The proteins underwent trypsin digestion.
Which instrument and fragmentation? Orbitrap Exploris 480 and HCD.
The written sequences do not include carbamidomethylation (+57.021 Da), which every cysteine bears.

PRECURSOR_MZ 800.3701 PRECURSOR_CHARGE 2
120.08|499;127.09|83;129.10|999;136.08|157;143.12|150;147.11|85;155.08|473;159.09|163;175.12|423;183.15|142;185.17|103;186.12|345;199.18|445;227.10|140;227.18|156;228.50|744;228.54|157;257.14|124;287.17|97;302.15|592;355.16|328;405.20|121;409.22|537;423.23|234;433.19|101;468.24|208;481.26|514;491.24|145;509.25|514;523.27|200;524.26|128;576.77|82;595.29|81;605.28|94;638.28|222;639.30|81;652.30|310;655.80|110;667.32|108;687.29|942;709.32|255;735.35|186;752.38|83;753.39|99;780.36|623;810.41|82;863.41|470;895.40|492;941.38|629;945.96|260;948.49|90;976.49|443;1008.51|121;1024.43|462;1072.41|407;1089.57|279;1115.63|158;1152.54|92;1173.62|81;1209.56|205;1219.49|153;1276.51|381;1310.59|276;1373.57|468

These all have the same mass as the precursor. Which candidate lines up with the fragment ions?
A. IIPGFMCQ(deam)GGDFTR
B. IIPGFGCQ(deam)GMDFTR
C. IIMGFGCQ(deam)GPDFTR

A

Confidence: very high
Peaks accounted for: 175.12 y1, 423.23 y3, 595.29 y5, 652.30 y6, 941.38 y8, 1072.41 y9, 1219.49 y10, 1276.51 y11, 1373.57 y12, 687.29 y12^2+, 227.18 b2, 199.18 a2, 302.15 internal-PGF, 433.19 internal-PGFM, 120.08 imm. F